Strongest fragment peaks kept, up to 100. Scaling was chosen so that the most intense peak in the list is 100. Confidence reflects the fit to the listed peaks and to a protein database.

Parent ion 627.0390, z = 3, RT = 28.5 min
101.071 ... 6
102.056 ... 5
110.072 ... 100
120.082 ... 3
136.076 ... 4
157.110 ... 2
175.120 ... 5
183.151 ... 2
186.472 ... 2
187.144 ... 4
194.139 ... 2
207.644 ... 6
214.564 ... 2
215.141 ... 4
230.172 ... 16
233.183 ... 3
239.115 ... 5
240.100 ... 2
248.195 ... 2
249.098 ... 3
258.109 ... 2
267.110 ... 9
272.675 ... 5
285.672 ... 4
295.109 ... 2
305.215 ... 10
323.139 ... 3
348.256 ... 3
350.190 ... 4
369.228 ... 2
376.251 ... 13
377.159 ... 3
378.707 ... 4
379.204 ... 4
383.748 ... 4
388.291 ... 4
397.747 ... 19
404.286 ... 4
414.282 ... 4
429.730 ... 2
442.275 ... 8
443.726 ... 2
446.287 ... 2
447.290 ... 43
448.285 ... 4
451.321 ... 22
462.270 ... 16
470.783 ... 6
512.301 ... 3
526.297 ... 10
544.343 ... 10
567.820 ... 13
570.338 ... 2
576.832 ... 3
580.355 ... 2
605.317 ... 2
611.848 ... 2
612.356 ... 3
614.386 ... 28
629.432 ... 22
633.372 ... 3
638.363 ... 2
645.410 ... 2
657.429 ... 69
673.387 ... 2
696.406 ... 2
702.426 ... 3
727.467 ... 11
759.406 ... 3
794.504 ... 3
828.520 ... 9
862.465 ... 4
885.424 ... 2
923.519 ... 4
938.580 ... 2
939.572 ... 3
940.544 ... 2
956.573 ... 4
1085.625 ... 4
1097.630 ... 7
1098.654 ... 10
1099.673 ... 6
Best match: [TMTpro]-AAPIHEQTLYK[TMTpro]
Certainty: 99%
Not ruled out: none
Theoretical neutral mass: 1878.0860 Da
Cleavages seen: 10 of 10
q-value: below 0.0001
Protein: Large ribosomal subunit protein mL37 (Mrpl37, Q921S7)
Residues: 90-100
Measured neutral mass: 1878.095 Da
Stretches of unproven order: none
Fragment annotation:
101.071: imm(Q)
102.056: imm(E)
110.072: imm(H)
136.076: imm(Y)
187.144: int(TL-28)
215.141: int(TL)
239.115: int(HE-28)
240.100: int(EQ-18)
249.098: int(HE-18)
258.109: int(EQ)
267.110: int(HE)
305.215: intact tag
348.256: a1
376.251: b1
397.747: b5^2
447.290: b2
451.321: y1
462.270: b6^2
526.297: b7^2
544.343: b3
567.820: b8-18^2
611.848: y7^2
614.386: y2
629.432: a4
633.372: b9^2
657.429: b4
727.467: y3
828.520: y4
923.519: b6
938.580: y5-18
956.573: y5
1085.625: y6

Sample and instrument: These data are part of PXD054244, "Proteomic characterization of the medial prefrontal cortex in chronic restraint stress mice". The sample was sourced from Mus musculus. Experimental condition: material: medial prefrontal cortex. Digestion of the proteins employed trypsin. Note that the instrument was Orbitrap Fusion Lumos.